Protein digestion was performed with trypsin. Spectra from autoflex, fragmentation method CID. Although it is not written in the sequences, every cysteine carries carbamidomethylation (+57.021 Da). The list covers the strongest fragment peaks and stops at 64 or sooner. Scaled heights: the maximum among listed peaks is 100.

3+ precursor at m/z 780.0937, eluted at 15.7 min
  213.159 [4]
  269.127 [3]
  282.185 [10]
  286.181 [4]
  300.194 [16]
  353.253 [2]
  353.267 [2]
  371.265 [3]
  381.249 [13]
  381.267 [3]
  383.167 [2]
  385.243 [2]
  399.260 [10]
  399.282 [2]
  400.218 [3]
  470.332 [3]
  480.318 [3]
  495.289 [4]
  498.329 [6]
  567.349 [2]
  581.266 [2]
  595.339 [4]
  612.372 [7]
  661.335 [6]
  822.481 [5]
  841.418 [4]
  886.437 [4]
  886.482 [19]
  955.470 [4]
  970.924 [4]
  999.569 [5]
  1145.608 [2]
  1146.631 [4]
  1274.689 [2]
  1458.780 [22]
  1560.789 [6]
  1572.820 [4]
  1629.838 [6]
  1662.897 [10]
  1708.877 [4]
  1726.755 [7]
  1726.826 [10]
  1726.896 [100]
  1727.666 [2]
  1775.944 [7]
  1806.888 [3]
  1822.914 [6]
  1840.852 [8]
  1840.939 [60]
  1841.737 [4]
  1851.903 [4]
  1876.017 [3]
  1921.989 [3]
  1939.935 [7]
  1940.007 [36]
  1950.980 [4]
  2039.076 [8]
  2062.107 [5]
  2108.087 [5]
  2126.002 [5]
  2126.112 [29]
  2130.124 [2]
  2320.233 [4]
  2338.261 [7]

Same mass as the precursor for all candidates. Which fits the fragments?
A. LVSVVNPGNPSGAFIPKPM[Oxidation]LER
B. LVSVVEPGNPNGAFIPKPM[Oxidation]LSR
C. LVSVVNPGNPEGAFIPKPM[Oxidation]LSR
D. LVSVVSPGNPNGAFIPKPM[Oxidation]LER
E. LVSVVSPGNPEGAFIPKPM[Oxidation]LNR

A, peptide LVSVVNPGNPSGAFIPKPM[Oxidation]LER. Per candidate, the matched b and y ions number 18 for A, 8 for B, 13 for C, 14 for D and 8 for E.

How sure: secure
Fragment ions: b2+ = 213.159, b3-H2O+ = 282.185, b3+ = 300.194, a4+ = 371.265, b4-H2O+ = 381.249, int(NPGN) = 383.167, int(VSVV) = 385.243, b4+ = 399.260, y3-NH3+ = 400.218, a5+ = 470.332, b5-H2O+ = 480.318, b5+ = 498.329, b6-NH3+ = 595.339, b6+ = 612.372, y5+ = 661.335, y7-CH4SO+ = 822.481, y7+ = 886.482, y8+ = 999.569, y9+ = 1146.631, y11+ = 1274.689, y13+ = 1458.780, y14+ = 1572.820, y15+ = 1629.838, y16-CH4SO+ = 1662.897, y16-H2O+ = 1708.877, y16+ = 1726.896, y17-H2O+ = 1822.914, y17+ = 1840.939, y18-CH4SO+ = 1876.017, y18+ = 1940.007, y19+ = 2039.076, y20-CH4SO+ = 2062.107, y20-H2O+ = 2108.087, y20+ = 2126.112, parent+ = 2338.261